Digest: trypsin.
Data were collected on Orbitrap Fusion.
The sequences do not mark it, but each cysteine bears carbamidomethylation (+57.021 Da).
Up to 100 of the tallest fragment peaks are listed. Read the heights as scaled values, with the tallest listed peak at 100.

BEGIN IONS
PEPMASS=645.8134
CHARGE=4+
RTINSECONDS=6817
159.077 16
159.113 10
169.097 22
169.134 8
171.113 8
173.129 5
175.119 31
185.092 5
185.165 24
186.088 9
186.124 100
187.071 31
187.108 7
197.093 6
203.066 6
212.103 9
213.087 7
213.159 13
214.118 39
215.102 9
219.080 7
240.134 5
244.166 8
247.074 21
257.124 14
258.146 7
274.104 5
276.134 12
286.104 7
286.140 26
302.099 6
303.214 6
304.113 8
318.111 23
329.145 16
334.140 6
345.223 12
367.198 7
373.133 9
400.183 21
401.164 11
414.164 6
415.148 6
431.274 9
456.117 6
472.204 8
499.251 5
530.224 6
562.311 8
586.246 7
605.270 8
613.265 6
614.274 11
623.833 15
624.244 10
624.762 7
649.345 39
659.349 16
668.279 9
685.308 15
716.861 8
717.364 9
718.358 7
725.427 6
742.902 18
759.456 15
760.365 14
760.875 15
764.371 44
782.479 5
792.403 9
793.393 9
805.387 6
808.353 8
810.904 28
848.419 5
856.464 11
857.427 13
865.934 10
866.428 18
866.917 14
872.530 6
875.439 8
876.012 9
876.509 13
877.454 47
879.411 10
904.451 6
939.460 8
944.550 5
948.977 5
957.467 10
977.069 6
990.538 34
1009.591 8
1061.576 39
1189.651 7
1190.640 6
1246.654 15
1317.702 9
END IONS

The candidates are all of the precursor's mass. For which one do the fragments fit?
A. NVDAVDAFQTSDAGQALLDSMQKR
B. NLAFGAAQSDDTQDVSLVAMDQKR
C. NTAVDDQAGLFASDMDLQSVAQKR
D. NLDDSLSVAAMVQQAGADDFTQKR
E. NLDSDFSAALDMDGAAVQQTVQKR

A, which is NVDAVDAFQTSDAGQALLDSMQKR. b and y ions matched: 21 for A, 3 for B, 3 for C, 3 for D and 5 for E.

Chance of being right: 99%
Ions assigned:
159.077: internal DA-28
171.113: internal AV
175.119: y1
186.088: internal GQ
186.124: a2
187.071: internal DA
187.108: internal VD-28
197.093: b2-17
203.066: internal SD
214.118: b2
215.102: internal VD
219.080: internal SM
257.124: internal AGQ
274.104: internal SDA
276.134: internal FQ
286.104: internal TSD-18
286.140: internal VDA
303.214: y2
304.113: internal TSD
329.145: b3
334.140: internal DAF
400.183: b4
401.164: internal DAVD
431.274: y3
499.251: b5
562.311: y4
614.274: b6
623.833: y11^2+
649.345: y5
659.349: y12^2+
685.308: b7
716.861: y13^2+
717.364: y13^2+ 13C
764.371: y6
810.904: y15^2+
865.934: y16-18^2+
866.428: y16-17^2+
877.454: y7
939.460: y17-18^2+
990.538: y8
1061.576: y9
1246.654: y11
1317.702: y12